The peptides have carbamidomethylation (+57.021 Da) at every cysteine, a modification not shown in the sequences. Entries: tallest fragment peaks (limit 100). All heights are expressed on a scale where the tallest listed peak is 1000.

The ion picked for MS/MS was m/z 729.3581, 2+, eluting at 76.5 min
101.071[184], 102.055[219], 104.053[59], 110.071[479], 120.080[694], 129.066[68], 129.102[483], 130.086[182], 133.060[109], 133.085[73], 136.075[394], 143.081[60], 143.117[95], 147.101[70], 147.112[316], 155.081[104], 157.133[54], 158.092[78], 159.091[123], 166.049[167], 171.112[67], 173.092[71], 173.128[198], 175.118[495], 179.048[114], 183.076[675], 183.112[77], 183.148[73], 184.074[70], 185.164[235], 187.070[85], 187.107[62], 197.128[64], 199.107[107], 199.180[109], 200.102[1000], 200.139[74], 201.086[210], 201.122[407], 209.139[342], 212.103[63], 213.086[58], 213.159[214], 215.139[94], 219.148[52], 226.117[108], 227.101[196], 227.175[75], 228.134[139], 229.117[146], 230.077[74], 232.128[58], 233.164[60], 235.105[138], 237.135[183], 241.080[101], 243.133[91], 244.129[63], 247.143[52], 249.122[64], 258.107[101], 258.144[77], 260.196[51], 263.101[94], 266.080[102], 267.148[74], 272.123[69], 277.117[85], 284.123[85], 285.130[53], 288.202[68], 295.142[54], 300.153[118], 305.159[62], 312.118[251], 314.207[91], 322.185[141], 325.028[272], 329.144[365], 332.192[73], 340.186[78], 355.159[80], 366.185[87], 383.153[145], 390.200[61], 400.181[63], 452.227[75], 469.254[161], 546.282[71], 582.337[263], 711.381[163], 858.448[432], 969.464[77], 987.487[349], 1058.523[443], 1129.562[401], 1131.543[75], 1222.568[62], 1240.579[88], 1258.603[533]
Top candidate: AQEAAEFELFFR [99%]
Molecular formula: C68H96N16O20 | Calculated monoisotopic mass: 1456.6987 Da | Mass error: +2.0 ppm | Cleavages seen: 10 of 11 | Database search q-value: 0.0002 | Residues the ladder does not order: A1-Q2
Marked peaks: 175.118 [y1]; 322.185 [y2]; 469.254 [y3]; 582.337 [y4]; 711.381 [y5]; 858.448 [y6]; 987.487 [y7]; 1058.523 [y8]; 1129.562 [y9]; 1258.603 [y10]; 200.102 [b2]; 329.144 [b3]; 400.181 [b4]; 158.092 [y1-NH3]; 305.159 [y2-NH3]; 452.227 [y3-NH3]; 183.076 [b2-NH3]; 312.118 [b3-NH3]; 383.153 [b4-NH3]; 143.081 [int AA]; 173.092 [int EA-CO]; 201.086 [int EA]; 215.139 [int EL-CO]; 243.133 [int EL]; 249.122 [int EF-CO]; 258.107 [int QE]; 267.148 [int FF-CO]; 272.123 [int EAA]; 277.117 [int EF]; 295.142 [int FF]; 390.200 [int FEL]; 101.071 [imm(Q)]; 102.055 [imm(E)]; 120.080 [imm(F)]

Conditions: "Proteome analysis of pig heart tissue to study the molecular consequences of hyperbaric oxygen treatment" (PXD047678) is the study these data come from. This one is from Sus scrofa domesticus. Protease used: trypsin. Instrument and fragmentation method: Q Exactive, HCD.